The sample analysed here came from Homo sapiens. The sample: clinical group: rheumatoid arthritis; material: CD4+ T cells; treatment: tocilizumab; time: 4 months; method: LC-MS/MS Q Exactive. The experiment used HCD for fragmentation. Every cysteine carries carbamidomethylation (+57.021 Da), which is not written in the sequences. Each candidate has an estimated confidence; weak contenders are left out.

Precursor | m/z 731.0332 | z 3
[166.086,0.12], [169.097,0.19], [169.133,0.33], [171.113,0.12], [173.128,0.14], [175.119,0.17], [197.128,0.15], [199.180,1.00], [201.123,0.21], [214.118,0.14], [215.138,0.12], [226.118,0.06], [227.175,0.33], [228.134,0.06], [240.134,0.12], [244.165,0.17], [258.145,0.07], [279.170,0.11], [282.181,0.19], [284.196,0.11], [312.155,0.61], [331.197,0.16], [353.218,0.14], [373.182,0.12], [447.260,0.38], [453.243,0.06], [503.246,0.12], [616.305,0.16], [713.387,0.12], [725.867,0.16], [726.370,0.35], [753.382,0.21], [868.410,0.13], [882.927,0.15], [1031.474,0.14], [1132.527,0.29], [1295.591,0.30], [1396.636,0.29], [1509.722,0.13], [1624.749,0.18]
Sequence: LIGSPVDLTYTYDHLGDSPK (prob. 99%)
Calculated monoisotopic mass: 2190.0845 Da; Precursor mass error: -3.1 ppm; Share of listed intensity explained: 64%; Cleavages seen: 13 of 19; Protein's organism: Homo sapiens; Order not shown by the fragments: S4-V6, H14-L15, G16-D17, P19-K20
Peaks accounted for: 169.133 = internal PV-CO, 171.113 = internal IG, 197.128 = internal PV, 199.180 = a2, 215.138 = internal LT, 227.175 = b2, 240.134 = internal IGS-H2O, 244.165 = y2, 258.145 = internal IGS, 284.196 = b3, 312.155 = internal PVD, 331.197 = y3, 353.218 = b4-H2O, 503.246 = y5, 753.382 = y7, 868.410 = y8, 1031.474 = y9, 1132.527 = y10, 1295.591 = y11, 1396.636 = y12, 1509.722 = y13, 1624.749 = y14